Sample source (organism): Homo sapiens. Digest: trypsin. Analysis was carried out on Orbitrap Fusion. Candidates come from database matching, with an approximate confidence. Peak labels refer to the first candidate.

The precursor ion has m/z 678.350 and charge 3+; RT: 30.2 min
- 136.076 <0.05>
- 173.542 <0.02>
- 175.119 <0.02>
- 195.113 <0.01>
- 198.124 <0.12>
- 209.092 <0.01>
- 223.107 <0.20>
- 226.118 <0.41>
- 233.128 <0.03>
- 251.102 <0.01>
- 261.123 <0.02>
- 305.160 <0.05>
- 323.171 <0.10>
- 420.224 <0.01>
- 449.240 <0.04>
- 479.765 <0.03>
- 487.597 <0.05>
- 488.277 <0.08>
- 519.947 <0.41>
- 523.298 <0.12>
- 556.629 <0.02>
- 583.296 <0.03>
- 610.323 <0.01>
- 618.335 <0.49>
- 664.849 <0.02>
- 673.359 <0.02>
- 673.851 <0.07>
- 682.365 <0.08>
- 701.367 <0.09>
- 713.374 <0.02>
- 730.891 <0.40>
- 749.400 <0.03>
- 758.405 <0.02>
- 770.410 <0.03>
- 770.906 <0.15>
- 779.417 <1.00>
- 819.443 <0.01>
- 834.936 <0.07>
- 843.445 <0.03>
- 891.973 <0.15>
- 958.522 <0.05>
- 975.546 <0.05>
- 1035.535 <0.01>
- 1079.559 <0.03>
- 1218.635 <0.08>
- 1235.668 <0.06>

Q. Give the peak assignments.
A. 779.42 -> y14++, 618.34 -> y11++, 226.12 -> int. PQ, 730.89 -> y13++, 223.11 -> a2, 891.97 -> y16++, 770.91 -> y14-NH3++, 198.12 -> int. PQ-CO, 523.30 -> y5, 323.17 -> int. PQP, 682.37 -> y12++, 488.28 -> y9++, 1218.64 -> y11-NH3, 834.94 -> y15-NH3++, 673.85 -> y12-NH3++, 1235.67 -> y11, 958.52 -> y9-NH3, 136.08 -> imm Y, 975.55 -> y9, 479.77 -> y9-NH3++, 843.45 -> y15++, 233.13 -> int. YP-CO, 175.12 -> y1, 713.37 -> int. PYPAQR, 261.12 -> int. YP, 251.10 -> b2, 195.11 -> int. PP, 420.22 -> int. PQPP

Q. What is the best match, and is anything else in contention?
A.
- SYPQPPQPYPAQRPPGPR (confident)

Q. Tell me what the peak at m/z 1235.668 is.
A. Peak m/z 1235.668 -> y11: the last 11 residues (PYPAQRPPGPR), charge 1+.

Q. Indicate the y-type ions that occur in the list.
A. y1, y5, y9, y11, y12, y13, y14, y15 and y16.

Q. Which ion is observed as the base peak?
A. m/z 779.417, ion y14++, the last 14 residues (PPQPYPAQRPPGPR), charge 2+.

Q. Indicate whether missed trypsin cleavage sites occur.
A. No site was missed.